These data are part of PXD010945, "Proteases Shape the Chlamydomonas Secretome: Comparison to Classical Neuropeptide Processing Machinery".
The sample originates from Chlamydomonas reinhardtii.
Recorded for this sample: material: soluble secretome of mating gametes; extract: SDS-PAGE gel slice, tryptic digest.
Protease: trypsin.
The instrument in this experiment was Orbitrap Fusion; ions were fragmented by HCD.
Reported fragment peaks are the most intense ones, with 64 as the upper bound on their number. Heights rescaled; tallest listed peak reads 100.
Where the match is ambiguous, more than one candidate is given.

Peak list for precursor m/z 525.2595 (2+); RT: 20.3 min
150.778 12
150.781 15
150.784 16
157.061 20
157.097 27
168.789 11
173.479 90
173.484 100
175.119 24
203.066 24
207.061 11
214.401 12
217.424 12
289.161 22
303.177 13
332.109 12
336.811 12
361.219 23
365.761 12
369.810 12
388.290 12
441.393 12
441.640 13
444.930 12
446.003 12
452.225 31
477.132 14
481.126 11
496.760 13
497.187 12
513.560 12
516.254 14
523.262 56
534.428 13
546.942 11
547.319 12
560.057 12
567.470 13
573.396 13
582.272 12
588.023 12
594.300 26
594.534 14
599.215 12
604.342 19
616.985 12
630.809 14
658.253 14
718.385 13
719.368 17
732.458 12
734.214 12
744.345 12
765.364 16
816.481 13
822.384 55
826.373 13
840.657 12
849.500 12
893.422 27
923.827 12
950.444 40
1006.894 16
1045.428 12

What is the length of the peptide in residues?
12 amino acid residues.

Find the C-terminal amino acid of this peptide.
Arginine, i.e. R.

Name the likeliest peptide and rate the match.
VGAGGNAAYGGR (99%)

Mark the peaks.
157.097 b2+, 175.119 y1+, 289.161 y3+, 452.225 y4+, 516.254 parent-H2O++, 523.262 y5+, 594.300 y6+, 765.364 y8+, 822.384 y9+, 893.422 y10+, 950.444 y11+